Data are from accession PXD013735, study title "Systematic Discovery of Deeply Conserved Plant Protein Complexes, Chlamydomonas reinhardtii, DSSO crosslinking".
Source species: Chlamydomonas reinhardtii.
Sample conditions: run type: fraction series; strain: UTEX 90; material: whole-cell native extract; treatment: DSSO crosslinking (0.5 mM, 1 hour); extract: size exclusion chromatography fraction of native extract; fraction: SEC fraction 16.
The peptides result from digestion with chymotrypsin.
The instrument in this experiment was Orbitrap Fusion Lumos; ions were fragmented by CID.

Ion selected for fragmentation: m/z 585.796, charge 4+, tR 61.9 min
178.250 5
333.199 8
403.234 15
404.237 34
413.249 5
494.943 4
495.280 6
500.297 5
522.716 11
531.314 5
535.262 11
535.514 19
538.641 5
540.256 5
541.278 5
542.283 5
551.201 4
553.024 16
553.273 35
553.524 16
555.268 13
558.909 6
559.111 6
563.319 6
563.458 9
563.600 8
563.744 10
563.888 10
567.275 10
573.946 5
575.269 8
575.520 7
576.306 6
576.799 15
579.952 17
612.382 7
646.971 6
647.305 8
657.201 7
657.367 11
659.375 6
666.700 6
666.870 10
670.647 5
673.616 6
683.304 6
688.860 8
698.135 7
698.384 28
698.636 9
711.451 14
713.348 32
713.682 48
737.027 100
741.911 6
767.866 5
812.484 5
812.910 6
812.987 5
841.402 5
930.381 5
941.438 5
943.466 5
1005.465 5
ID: RDYPRPAFETAETFQEAKAL
How sure: probable
PTMs: none | Molecular formula: C105H158N28O33 | Monoisotopic mass: 2339.1546 Da | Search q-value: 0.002 | Source protein: Phytoene dehydrogenase (PDS, Q6J213) | Residues: 41-60 | Protein's organism: Chlamydomonas reinhardtii | Residues whose order the peaks leave open: R1-T13
Interpreted peaks: 531.31 y5 | 646.97 b16(3+) | 647.31 b16(3+)+i | 659.38 y6 | 670.65 b17(3+) | 713.35 b18(3+) | 713.68 b18(3+)+i | 737.03 b19(3+) | 767.87 b13(2+) | 841.40 b14(2+) | 1005.47 b17(2+)